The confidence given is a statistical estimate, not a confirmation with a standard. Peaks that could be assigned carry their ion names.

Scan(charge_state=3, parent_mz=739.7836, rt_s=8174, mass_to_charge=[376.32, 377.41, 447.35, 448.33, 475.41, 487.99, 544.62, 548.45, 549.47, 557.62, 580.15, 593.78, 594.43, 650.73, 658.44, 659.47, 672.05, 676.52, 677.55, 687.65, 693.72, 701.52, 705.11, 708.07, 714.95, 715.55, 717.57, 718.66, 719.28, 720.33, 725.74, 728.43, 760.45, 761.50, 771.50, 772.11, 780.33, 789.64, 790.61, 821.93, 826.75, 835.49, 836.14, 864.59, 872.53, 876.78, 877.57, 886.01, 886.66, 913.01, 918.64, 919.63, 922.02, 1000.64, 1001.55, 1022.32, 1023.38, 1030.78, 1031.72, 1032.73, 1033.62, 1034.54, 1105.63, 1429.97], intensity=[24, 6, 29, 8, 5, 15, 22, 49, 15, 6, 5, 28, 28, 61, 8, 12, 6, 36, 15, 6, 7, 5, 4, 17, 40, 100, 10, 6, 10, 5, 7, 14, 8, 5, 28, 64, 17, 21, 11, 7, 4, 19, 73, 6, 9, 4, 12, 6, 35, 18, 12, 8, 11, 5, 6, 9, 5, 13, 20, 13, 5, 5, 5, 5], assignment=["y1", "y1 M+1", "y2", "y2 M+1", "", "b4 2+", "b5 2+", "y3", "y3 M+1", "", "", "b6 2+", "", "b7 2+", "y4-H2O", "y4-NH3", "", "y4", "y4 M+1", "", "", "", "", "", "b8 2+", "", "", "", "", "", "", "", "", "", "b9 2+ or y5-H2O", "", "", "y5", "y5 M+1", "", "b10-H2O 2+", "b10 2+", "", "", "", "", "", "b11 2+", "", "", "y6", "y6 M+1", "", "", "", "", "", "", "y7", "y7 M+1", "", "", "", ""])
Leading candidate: (+229.16)-EK(+229.16)EELVLELQTAK(+229.16) - 0.99
Elemental formula: C91[13C]12H176N19[15N]3O30
Mass error: +2.4 ppm
Bonds covered: 9 of 12
Taxon: Homo sapiens
Neutral mass: 2216.329 Da
Order taken from the database: E1-E4

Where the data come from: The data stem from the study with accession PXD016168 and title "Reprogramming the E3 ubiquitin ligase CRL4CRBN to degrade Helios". Sample species: Homo sapiens. Conditions of this sample: run type: fraction series; strain: Jurkat; material: cells; health: T-cell acute lymphoblastic leukemia cell line; time: 4 hours; tmt channels: vehicle (DMSO) x3, ALV1 1 µM, ALV2 1 µM; fraction: 18. Digestion enzyme: trypsin. Instrument: Orbitrap Fusion Lumos (fragmentation by CID). Expect fragment mass errors of up to 0.5 m/z.